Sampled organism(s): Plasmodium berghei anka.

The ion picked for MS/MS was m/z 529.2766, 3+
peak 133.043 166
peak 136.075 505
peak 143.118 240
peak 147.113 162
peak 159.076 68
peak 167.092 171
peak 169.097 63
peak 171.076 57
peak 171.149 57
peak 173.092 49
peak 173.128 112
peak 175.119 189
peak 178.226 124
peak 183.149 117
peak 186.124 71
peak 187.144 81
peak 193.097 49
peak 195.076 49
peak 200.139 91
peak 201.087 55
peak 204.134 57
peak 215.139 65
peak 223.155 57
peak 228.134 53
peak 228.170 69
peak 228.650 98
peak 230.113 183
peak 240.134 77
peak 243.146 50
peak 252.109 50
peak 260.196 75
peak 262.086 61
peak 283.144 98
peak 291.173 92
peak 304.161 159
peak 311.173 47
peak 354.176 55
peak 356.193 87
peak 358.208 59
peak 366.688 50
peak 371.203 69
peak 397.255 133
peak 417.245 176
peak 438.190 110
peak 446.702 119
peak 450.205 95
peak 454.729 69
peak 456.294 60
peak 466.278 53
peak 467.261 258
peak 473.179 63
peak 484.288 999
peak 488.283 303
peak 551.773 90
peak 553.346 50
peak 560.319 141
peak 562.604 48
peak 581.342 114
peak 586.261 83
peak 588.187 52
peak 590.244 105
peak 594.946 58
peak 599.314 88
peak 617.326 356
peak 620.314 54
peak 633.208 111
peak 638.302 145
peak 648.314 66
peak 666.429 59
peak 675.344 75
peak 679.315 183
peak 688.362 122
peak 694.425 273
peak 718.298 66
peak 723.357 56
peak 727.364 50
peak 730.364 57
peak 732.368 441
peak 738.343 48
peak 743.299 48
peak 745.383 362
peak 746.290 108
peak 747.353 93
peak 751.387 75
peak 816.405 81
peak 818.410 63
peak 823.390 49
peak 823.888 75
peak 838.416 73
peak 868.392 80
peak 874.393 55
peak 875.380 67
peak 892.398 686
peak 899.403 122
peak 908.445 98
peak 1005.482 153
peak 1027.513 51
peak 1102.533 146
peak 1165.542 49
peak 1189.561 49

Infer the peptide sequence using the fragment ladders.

Precursor: m/z 529.2766; charge: 3+; neutral mass: 1584.808 Da.

y series | from C-terminus | start H2O + H+ (19.018):
y1 147.113: +128.095 = K
y2 260.196: +113.083 = L/I
y3 397.255: +137.059 = H
y4 560.319: +163.064 = Y
y5 675.344: +115.025 = D
y6 732.368: +57.024 = G
y7 892.398: +160.030 = C(+57.02)
y8 1005.482: +113.084 = L/I
y9 1102.533: +97.051 = P
Interval from the last y ion to the full peptide (MH+): 483.28 = a gap that this step does not resolve

b fragments, read from the N-terminus, starting with one proton (1.007):
b ion 371.203: +370.196 = a gap that this step does not resolve
b ion 484.288: +113.085 = L/I
b ion 581.342: +97.054 = P
b ion 694.425: +113.083 = L/I
b ion 1189.561: +495.136 = a gap that this step does not resolve
Last b ion to MH+ minus water: 378.24 = a gap that this step does not resolve

Partial sequence: <gap 370.196>LPLC(cam)GDYHLK. Leu and Ile weigh the same, so both are written L.

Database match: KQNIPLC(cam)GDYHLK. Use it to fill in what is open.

370.196 = KQN (calculated 370.196)
Its calculated mass is 1584.808 Da, and the precursor gives 1584.808.

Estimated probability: 99%
Annotated peaks: 147.113: y1; 260.196: y2; 397.255: y3; 560.319: y4; 675.344: y5; 732.368: y6; 366.688: y6^2; 892.398: y7; 446.702: y7^2; 1005.482: y8; 1102.533: y9; 551.773: y9^2; 371.203: b3; 484.288: b4; 581.342: b5; 291.173: b5^2; 694.425: b6; 1189.561: b10; 874.393: y7-H2O; 438.190: y7-NH3^2; 599.314: y10-H2O^2; 240.134: b2-NH3; 354.176: b3-NH3; 466.278: b4-H2O; 467.261: b4-NH3; 456.294: a4; 553.346: a5; 666.429: a6; 200.139: int NI-CO; 228.134: int NI; 356.193: int QNI; 473.179: int GDYH; 133.043: imm(C(cam)); 136.075: imm(Y)